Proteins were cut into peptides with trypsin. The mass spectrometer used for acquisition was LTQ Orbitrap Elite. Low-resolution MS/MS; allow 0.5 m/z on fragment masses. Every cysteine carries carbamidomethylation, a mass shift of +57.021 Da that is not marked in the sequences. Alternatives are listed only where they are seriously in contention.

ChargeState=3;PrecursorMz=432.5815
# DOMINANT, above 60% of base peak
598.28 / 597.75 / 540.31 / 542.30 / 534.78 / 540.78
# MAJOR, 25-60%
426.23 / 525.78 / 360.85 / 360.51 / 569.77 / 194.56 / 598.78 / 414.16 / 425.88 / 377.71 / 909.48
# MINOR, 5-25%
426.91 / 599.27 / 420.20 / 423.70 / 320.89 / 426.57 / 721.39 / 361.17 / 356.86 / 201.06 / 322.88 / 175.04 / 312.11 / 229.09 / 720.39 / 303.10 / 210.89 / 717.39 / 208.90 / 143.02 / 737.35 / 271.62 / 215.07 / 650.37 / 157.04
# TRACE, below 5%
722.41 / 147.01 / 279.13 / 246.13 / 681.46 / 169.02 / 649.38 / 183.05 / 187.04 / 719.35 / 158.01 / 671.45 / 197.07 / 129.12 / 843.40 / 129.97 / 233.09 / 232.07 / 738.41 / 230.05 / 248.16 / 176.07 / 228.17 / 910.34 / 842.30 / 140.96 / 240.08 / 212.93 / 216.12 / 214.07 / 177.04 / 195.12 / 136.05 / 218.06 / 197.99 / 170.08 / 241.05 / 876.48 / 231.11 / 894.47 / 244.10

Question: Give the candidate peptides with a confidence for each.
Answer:
1. RAGEALRPAAAGR 0.99

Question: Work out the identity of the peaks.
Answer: 175.04 = y_1, 232.07 = y_2, 303.10 = y_3, 542.30 = y_6, 534.78 = y_11^2, 356.86 = y_11^3, 228.17 = b_2, 414.16 = b_4, 598.28 = b_6, 377.71 = b_7^2, 426.23 = b_8^2, 157.04 = y_1-H2O, 215.07 = y_2-NH3, 129.12 = a_1